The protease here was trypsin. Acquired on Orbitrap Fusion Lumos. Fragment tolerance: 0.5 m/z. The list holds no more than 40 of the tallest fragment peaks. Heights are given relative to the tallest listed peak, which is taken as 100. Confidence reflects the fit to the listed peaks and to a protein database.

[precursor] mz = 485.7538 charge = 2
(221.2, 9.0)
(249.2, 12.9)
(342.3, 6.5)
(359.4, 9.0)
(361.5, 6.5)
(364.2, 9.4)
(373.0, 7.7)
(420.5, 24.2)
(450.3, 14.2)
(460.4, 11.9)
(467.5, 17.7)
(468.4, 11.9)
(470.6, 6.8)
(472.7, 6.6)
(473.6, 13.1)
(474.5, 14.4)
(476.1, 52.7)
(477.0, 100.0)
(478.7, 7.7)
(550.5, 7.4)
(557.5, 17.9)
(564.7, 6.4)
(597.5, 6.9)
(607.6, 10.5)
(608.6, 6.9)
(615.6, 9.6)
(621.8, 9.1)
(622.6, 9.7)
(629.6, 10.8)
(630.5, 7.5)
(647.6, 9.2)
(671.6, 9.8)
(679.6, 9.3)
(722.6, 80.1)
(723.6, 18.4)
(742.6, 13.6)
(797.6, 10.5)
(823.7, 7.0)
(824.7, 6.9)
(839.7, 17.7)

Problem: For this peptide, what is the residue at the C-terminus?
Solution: Arginine, R.

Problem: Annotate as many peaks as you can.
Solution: y3 +AIR (359.4), y4 +T (460.4), y6 +DF (722.6), b2 +FT (249.2), b3 +D (364.2), y3-NH3 (342.3), a2 (221.2), precursor-H2O^2+ (477.0), y6 M+1 (723.6)

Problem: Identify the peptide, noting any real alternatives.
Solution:
* FTDFTAIR, 99%

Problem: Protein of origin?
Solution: Dynamin GTPase (SELMODRAFT_437242, D8QPL2), residues 113 to 120.

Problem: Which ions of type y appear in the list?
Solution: y3, y4 and y6.